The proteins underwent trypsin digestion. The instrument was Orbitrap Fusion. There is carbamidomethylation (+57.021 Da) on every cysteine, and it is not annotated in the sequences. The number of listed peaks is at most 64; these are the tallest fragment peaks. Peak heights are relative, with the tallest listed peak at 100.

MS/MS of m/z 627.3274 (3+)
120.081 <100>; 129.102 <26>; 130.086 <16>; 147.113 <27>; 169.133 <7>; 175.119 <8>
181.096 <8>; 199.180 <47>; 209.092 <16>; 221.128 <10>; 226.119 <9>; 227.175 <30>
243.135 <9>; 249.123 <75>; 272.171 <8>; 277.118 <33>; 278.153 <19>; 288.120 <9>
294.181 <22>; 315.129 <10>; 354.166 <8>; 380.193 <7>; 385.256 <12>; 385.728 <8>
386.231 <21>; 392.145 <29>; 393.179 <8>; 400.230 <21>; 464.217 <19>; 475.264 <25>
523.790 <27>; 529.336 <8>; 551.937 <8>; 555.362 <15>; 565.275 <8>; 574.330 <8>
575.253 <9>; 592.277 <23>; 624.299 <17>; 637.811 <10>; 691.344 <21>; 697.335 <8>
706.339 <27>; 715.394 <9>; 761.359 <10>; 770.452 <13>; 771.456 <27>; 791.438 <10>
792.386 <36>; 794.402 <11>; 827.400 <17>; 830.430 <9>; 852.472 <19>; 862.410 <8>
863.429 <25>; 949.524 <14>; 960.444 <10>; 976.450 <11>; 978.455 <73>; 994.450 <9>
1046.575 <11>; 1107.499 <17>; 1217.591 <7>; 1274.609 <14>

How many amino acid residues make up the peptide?
17 residues.

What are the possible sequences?
ILLEHGAGINTHSNEFK
Est. probability: 99%

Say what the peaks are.
- 147.113: y1
- 294.181: y2
- 624.299: y5
- 761.359: y6
- 862.410: y7
- 976.450: y8
- 1217.591: y11
- 1274.609: y12
- 637.811: y12^2
- 706.339: y13^2
- 827.400: y15^2
- 551.937: y15^3
- 227.175: b2
- 791.438: b8
- 129.102: y1-H2O
- 130.086: y1-NH3
- 697.335: y13-H2O^2
- 199.180: a2
- 380.193: LEH internal
- 120.081: Imm-F